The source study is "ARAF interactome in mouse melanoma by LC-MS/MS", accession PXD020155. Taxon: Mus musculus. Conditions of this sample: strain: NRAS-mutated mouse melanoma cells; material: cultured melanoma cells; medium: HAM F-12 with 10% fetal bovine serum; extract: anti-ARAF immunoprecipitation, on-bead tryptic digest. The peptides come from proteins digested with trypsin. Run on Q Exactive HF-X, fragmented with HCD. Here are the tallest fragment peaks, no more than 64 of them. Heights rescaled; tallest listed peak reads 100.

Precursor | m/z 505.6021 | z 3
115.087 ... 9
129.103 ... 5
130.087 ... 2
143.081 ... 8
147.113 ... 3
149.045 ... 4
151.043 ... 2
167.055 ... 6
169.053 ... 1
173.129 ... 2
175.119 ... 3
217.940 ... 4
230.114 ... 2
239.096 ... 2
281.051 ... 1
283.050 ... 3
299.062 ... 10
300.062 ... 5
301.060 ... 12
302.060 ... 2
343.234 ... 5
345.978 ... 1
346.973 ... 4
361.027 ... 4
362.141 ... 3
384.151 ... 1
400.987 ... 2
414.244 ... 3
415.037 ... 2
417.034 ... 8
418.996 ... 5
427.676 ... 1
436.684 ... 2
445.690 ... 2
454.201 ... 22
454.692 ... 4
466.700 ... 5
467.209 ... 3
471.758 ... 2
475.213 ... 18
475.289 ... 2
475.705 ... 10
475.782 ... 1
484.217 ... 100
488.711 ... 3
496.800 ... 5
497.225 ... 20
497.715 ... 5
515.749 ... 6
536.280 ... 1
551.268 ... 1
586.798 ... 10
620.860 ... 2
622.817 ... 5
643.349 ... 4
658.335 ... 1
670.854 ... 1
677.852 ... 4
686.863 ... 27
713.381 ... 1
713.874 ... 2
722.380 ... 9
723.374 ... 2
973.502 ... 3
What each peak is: 686.863 y12++ | 586.798 y10++ | 722.380 y13++ | 115.087 a2 | 143.081 b2 | 343.234 y3 | 129.103 y1-H2O | 643.349 y11++ | 677.852 y12-H2O++ | 414.244 y7++ | 147.113 y1 | 713.874 y13-NH3++ | 230.114 b3 | 130.087 y1-NH3 | 471.758 y8++ | 713.381 y13-H2O++ | 536.280 y9++
Assignment: AASLTEDRGRDPVK [0.99]
Modified residues: none; Molecular formula: C62H107N21O23; Monoisotopic mass: 1513.7849 Da; Precursor error: -0.3 ppm; Share of listed intensity explained: 24%; From protein: Eukaryotic translation initiation factor 4 gamma 1 (Eif4g1, Q6NZJ6); Location: 1209-1222